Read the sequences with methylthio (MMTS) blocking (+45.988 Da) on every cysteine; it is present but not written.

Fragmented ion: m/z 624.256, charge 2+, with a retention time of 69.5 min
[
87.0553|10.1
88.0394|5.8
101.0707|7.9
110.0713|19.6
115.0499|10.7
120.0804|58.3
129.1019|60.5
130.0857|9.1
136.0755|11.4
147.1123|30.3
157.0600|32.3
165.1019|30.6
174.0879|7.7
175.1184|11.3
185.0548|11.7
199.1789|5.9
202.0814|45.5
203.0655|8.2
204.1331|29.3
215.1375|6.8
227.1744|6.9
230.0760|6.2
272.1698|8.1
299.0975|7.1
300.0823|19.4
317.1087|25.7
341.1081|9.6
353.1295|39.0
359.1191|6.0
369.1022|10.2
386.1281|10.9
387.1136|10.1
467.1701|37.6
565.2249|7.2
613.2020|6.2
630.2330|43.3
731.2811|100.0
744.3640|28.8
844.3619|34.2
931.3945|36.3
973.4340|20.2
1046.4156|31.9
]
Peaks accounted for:
  147.1123 y1 +K
  204.1331 y2 +G
  353.1295 y3 +C
  467.1701 y4 +N
  630.2330 y5 +Y
  731.2811 y6 +T
  844.3619 y7 +L
  931.3945 y8 +S
  1046.4156 y9 +D
  202.0814 b2 +SN
  317.1087 b3 +D
  129.1019 y1-H2O
  130.0857 y1-NH3
  613.2020 y5-NH3
  185.0548 b2-NH3
  299.0975 b3-H2O
  300.0823 b3-NH3
  386.1281 b4-H2O
  387.1136 b4-NH3
  174.0879 a2
  203.0655 DS internal
  215.1375 LT internal
  230.0760 ND internal
  87.0553 imm(N)
  88.0394 imm(D)
  136.0755 imm(Y)
Possible peptides:
#1 SNDSLTYNCGK (very high, 99%)
Molecular formula: C49H78N14O20S2; Calculated monoisotopic mass: 1246.4958 Da; Intensity explained: 70%; Cleavages seen: 9 of 10; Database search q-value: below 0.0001; Protein match: mRNA-decapping enzyme subunit 1 (DCP1, Q12517); Measured neutral mass: 1246.497 Da; Residues whose order the peaks leave open: S1-N2

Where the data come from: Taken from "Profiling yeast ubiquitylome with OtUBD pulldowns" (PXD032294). Species of origin: Saccharomyces cerevisiae. Sample details: material: whole cell lysate, affinity pulldown eluate; medium: YPD; time: mid-exponential phase. Protein digestion was performed with trypsin. These spectra were measured on Q Exactive.